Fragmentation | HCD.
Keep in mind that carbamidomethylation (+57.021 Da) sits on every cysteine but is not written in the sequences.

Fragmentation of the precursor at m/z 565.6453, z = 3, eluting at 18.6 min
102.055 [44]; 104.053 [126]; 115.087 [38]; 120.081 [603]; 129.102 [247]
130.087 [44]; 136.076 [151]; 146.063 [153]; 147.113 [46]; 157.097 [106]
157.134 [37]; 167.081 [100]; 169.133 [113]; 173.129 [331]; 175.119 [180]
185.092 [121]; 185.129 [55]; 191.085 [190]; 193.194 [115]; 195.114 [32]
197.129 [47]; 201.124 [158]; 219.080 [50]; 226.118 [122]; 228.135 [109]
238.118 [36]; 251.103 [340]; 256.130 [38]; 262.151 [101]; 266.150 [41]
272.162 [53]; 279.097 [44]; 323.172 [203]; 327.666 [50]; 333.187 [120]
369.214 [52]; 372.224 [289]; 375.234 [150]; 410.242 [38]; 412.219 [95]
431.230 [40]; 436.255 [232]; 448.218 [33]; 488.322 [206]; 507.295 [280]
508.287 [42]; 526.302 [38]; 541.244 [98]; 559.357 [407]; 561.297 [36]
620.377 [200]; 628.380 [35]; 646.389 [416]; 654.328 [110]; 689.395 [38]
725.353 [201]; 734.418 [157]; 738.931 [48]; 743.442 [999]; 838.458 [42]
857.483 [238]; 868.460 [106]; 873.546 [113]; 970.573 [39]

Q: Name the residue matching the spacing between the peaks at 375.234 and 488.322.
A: A difference of 113.088 is observed; it matches leucine or isoleucine (L/I), residue mass 113.084.

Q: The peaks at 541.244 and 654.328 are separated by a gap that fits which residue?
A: Difference 113.084, in line with leucine or isoleucine (L/I) (residue mass 113.084).

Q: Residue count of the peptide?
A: Length: 16 residues.

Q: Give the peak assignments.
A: y1 +R = 175.119, y2 +S = 262.151, y3 +L = 375.234, y4 +L = 488.322, y5 +A = 559.357, y6 +S = 646.389, y7 +P = 743.442, y7++ = 372.224, y8 +N = 857.483, y9 +L = 970.573, y14++ = 738.931, b2 +MS = 219.080, b5 +PPQ = 541.244, b6 +L = 654.328, y6-H2O = 628.380, a2 = 191.085, int SP-CO = 157.097, int LA-CO = 157.134, int SP-H2O = 167.081, int LS-CO = 173.129, int SP = 185.092, int LA = 185.129, int PP = 195.114, int LS = 201.124, int PQ = 226.118, int LN = 228.135, int PSA-H2O = 238.118, int PSA = 256.130, int SAL = 272.162, int PPQ = 323.172, int PSAL = 369.214, int PQLA = 410.242, int LNPS = 412.219, int PPQL = 436.255, int PPQLA = 507.295, int PPQLAL = 620.377, M immonium = 104.053

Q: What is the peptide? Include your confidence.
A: MSPPQLALNPSALLSR, very strong

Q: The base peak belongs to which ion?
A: The peak at m/z 743.442 is assigned to y7, which represents the last 7 residues (PSALLSR), charge 1+.

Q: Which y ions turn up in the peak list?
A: y1, y2, y3, y4, y5, y6, y7, y8, y9 and y14.

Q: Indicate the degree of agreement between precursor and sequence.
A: Since the calculated m/z is 565.6468, the error works out to -2.6 ppm.

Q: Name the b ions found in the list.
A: b2, b5 and b6.